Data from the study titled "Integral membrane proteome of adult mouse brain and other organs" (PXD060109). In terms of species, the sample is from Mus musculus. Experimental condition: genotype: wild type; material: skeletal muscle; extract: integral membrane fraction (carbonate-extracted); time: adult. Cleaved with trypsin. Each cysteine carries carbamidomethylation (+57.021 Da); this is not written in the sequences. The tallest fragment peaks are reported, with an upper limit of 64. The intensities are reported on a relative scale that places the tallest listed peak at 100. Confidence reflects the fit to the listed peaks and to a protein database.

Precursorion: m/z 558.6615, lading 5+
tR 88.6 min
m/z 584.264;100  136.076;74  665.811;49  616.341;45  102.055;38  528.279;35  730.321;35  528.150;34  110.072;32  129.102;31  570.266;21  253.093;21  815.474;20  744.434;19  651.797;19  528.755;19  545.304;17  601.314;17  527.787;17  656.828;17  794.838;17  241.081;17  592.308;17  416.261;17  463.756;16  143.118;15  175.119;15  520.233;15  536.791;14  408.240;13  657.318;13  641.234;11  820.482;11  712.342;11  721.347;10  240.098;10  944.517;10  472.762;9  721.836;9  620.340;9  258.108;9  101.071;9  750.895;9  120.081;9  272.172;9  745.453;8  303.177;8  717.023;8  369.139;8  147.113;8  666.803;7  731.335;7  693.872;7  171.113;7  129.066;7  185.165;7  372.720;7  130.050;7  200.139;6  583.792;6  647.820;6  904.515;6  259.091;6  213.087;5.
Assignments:
175.12	y1 +R
303.18	y2 +Q
416.26	y3 +L
545.30	y4 +E
616.34	y5 +A
744.43	y6 +K
372.72	y6^2
815.47	y7 +A
408.24	y7^2
944.52	y8 +E
472.76	y8^2
536.79	y9^2 +Q
601.31	y10^2 +E
717.02	y17^3
253.09	b2 +HD
528.15	b4 +CD
641.23	b5 +L
520.23	b8^2 +LRE
584.26	b9^2 +Q
730.32	b11^2 +YE
794.84	b12^2 +E
528.28	y4-NH3
463.76	y8-H2O^2
527.79	y9-H2O^2
592.31	y10-H2O^2
656.83	y11-H2O^2
657.32	y11-NH3^2
721.35	y12-H2O^2
721.84	y12-NH3^2
200.14	AK internal
240.10	EQ-H2O internal
241.08	EE-H2O internal
258.11	EQ internal
259.09	EE internal
101.07	immonium Q
102.06	immonium E
110.07	immonium H
136.08	immonium Y
Best hit: HDCDLLREQYEEEQEAKAELQR (0.99)
Chemical formula: C115H181N35O44S
Calculated mass: 2788.2722 Da
Precursor mass error: -0.4 ppm
Intensity explained: 72%
Measured neutral mass: 2788.271 Da